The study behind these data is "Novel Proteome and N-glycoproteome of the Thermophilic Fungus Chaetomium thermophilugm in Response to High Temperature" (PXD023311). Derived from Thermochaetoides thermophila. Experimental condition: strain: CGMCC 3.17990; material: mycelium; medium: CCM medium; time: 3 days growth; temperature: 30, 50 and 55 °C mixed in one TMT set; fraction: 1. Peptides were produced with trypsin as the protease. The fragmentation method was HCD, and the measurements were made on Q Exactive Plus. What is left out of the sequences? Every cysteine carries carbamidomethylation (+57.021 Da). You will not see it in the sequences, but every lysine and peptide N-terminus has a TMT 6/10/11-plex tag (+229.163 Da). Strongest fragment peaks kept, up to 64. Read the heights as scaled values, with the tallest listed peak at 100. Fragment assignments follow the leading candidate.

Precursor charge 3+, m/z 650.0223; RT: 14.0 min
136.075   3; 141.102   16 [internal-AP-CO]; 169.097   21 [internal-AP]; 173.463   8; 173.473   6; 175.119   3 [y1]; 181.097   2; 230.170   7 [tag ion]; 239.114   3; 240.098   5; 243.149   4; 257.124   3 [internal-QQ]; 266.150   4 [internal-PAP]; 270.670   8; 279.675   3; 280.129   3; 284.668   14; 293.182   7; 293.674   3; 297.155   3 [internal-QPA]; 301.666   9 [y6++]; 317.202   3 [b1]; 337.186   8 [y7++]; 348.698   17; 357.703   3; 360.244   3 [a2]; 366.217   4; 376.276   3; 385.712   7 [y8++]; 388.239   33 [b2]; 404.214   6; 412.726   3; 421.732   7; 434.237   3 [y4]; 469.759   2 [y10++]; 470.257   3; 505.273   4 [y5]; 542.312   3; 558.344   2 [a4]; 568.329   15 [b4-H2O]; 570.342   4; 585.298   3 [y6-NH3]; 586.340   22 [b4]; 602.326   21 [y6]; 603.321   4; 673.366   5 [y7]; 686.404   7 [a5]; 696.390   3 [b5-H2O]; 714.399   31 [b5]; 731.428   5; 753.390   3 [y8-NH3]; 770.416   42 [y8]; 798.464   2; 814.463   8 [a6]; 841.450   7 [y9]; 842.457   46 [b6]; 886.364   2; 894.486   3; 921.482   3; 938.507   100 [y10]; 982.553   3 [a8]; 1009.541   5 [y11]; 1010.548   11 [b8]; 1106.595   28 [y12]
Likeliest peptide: SAPTQQPAPAPAPATTGR
Probability correct: 0.99
Explained intensity: 77%
Bonds covered: 14 of 17
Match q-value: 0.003
Source protein: SANT SWI3, ADA2, N-coR and TFIIIB'' DNA-binding domain-containing protein (CTHT_0072500, G0SFX6)
Species: Chaetomium thermophilum
Termini: one end was not made by the enzyme
Stretches of unproven order: P3-T4, T15-G17